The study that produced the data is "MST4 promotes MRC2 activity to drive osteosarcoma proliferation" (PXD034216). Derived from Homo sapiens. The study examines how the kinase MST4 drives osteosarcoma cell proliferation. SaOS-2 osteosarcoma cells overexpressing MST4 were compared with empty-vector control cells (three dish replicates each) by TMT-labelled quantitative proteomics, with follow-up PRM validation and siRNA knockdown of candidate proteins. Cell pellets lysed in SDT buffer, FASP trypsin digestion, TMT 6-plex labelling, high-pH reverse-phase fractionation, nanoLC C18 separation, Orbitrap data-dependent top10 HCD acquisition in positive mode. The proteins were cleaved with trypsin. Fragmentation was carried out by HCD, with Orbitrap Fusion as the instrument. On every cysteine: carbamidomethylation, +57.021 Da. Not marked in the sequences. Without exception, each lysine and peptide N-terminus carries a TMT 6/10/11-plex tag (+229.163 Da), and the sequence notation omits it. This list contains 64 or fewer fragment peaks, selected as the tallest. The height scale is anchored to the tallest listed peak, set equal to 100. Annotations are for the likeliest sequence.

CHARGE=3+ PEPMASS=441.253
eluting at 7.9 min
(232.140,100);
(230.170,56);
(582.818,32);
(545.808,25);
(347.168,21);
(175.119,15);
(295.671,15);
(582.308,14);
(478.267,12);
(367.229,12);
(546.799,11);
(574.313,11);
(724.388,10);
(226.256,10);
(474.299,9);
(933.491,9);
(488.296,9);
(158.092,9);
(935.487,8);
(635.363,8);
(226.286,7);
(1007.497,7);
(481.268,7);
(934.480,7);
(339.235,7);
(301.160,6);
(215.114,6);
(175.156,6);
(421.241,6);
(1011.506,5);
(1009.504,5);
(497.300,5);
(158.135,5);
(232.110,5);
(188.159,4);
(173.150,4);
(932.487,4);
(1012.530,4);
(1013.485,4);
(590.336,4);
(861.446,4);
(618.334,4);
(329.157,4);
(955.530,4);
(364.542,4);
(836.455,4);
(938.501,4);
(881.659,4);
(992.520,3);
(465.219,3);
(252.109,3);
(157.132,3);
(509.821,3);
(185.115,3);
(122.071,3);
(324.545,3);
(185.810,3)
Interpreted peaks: 175.119 y1+, 232.140 y2+, 347.168 y3+, 421.241 y5++, 955.530 y7+, 478.267 y7++, 367.229 b1+, 481.268 b3+, 618.334 b4+, 488.296 b5++, 545.808 b6++, 574.313 b7++, 158.092 y1-NH3+, 215.114 y2-NH3+, 329.157 y3-H2O+, 938.501 y7-NH3+, 339.235 a1+, 590.336 a4+, 252.109 GGH internal, 230.170 cleaved tag
Suggested sequence: HGGHKN(deam)GR, probability 0.99
Modifications: deamidation on N6 | Molecular formula: C50[13C]8H94N18[15N]2O15 | Theoretical neutral mass: 1320.7417 Da | Backbone bonds with an ion: 6 of 7 | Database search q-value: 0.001 | Source protein: Aspartyl/asparaginyl beta-hydroxylase (ASPH, Q12797) | Location: 38-45 | Neutral mass: 1320.737 Da | Residues the ladder does not order: none